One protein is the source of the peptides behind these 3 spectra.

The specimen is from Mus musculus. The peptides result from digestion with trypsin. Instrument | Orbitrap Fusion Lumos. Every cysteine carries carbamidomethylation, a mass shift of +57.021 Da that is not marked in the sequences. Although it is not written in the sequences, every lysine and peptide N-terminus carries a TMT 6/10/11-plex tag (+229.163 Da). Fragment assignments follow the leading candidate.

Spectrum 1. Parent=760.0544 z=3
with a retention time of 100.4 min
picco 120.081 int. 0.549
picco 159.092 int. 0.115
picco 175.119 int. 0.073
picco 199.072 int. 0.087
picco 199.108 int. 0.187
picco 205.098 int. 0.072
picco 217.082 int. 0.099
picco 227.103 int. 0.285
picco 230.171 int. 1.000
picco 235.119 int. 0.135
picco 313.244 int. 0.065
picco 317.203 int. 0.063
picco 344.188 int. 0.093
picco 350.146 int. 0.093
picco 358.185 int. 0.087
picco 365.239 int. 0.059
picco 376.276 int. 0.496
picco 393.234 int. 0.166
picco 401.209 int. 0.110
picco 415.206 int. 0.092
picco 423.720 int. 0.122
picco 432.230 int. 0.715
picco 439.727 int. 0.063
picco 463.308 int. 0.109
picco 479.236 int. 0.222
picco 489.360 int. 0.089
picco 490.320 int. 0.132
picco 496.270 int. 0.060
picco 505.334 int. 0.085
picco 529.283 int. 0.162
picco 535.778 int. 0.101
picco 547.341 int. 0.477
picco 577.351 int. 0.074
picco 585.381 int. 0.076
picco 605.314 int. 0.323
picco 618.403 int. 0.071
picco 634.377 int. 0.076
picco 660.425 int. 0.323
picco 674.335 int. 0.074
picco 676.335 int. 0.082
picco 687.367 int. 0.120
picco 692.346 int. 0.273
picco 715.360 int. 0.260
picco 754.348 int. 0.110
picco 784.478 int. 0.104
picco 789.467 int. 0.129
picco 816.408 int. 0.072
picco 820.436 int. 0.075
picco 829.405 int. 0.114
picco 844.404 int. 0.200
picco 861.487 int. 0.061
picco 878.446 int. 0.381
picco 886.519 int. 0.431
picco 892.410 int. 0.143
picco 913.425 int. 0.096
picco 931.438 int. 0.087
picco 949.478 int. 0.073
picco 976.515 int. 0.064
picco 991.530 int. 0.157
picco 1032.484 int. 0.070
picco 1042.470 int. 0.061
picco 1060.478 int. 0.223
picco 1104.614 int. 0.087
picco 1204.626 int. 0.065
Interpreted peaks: 376.28 -> y1; 490.32 -> y2; 547.34 -> y3; 660.43 -> y4; 789.47 -> y5; 886.52 -> y6; 317.20 -> b1; 432.23 -> b2; 529.28 -> b3; 715.36 -> b4; 844.40 -> b5; 931.44 -> b6; 1060.48 -> b7; 913.43 -> b6-H2O; 1042.47 -> b7-H2O; 687.37 -> a4; 816.41 -> a5; 1032.48 -> a7; 199.07 -> ES-H2O internal; 199.11 -> PE-CO internal; 205.10 -> FG internal; 217.08 -> ES internal; 227.10 -> PE internal; 120.08 -> imm(F); 159.09 -> imm(W); 230.17 -> cleaved tag
Plausible peptides:
- SDPWESEFGQPELGNK, 0.99
Further peaks fit a co-eluting peptide: YPDSHQLFVGNLPHDIDENELK [z=4] - 489.36 -> y2; 605.31 -> b3; 618.40 -> y3; 692.35 -> b4; 829.41 -> b5; 861.49 -> y5; 976.52 -> y6; 1204.63 -> y8

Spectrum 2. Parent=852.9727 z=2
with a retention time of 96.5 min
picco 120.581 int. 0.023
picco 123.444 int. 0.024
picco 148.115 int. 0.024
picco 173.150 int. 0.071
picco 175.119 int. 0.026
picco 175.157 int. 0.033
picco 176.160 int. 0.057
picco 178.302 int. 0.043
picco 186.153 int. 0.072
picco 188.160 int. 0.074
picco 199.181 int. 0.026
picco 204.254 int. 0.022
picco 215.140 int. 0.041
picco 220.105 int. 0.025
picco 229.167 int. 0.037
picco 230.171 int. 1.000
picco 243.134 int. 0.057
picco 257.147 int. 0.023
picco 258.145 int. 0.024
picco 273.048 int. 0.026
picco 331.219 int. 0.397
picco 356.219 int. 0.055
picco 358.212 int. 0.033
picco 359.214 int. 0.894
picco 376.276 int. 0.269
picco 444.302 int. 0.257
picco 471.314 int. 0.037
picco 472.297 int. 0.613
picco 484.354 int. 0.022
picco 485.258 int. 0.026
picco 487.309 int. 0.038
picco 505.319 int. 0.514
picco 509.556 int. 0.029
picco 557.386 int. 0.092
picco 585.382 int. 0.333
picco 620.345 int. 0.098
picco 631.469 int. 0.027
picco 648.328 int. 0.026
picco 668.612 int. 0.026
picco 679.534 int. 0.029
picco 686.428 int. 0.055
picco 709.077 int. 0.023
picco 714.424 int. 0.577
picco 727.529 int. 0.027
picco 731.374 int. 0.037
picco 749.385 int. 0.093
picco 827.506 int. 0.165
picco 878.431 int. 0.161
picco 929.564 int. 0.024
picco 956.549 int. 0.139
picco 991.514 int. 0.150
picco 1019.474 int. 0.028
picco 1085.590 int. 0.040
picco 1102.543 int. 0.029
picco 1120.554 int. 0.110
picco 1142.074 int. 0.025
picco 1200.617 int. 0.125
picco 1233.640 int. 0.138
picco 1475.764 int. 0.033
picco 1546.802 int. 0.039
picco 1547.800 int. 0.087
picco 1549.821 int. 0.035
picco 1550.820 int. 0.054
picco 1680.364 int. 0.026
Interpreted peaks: 376.28 -> y1; 505.32 -> y2; 620.35 -> y3; 749.39 -> y4; 878.43 -> y5; 991.51 -> y6; 1120.55 -> y7; 1233.64 -> y8; 359.21 -> b1; 472.30 -> b2; 585.38 -> b3; 714.42 -> b4; 827.51 -> b5; 956.55 -> b6; 1085.59 -> b7; 1200.62 -> b8; 487.31 -> y2-H2O; 731.37 -> y4-H2O; 1102.54 -> y7-H2O; 331.22 -> a1; 444.30 -> a2; 557.39 -> a3; 686.43 -> a4; 215.14 -> LE-CO internal; 243.13 -> LE internal; 356.22 -> ILE internal; 485.26 -> LELE internal; 230.17 -> cleaved tag
Plausible peptides:
- EILELEEDEK, 0.99

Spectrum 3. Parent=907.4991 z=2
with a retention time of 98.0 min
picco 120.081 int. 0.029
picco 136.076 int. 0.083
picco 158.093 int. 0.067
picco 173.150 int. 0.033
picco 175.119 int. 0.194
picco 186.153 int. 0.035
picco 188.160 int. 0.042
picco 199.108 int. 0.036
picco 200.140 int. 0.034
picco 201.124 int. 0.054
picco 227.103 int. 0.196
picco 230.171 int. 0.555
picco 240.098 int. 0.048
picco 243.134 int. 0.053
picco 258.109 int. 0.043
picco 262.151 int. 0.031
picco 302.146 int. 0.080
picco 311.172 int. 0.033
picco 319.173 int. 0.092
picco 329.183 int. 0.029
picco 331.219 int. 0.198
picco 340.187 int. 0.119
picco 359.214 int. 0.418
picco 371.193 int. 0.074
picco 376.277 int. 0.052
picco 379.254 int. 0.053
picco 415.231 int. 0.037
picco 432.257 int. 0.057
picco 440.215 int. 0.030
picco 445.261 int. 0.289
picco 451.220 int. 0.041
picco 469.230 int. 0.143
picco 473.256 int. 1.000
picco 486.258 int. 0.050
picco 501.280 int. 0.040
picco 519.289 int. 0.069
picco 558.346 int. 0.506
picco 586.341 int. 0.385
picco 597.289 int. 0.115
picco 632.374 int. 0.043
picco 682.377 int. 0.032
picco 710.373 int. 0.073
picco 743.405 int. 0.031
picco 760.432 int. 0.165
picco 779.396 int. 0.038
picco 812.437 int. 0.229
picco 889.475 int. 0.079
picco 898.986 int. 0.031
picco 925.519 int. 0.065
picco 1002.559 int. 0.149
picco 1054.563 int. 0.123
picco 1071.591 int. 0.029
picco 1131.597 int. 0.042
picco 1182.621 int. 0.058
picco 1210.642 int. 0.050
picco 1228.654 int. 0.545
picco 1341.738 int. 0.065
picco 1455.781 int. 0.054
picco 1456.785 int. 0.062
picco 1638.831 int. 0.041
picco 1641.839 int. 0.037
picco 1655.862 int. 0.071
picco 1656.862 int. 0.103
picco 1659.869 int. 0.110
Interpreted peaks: 175.12 -> y1; 262.15 -> y2; 319.17 -> y3; 432.26 -> y4; 519.29 -> y5; 632.37 -> y6; 760.43 -> y7; 889.48 -> y8; 1002.56 -> y9; 1131.60 -> y10; 1228.65 -> y11; 1341.74 -> y12; 1455.78 -> y13; 359.21 -> b1; 473.26 -> b2; 586.34 -> b3; 812.44 -> b5; 925.52 -> b6; 1054.56 -> b7; 1182.62 -> b8; 158.09 -> y1-NH3; 302.15 -> y3-NH3; 415.23 -> y4-NH3; 501.28 -> y5-H2O; 743.41 -> y7-NH3; 1210.64 -> y11-H2O; 331.22 -> a1; 445.26 -> a2; 558.35 -> a3; 898.99 -> precursor-NH3²⁺; 199.11 -> PE-CO internal; 201.12 -> LS internal; 227.10 -> PE internal; 240.10 -> EQ-H2O internal; 243.13 -> EL internal; 258.11 -> EQ internal; 311.17 -> QLS-H2O internal; 329.18 -> QLS internal; 340.19 -> IPE internal; 371.19 -> LEQ internal; 469.23 -> PELE internal; 597.29 -> PELEQ internal; 710.37 -> PELEQL internal; 230.17 -> cleaved tag; 1456.79 -> y13 M+1
Plausible peptides:
- ENIPELEQLSIGSR, 0.99

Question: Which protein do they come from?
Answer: Protein prune homolog 2 (Prune2, Q52KR3).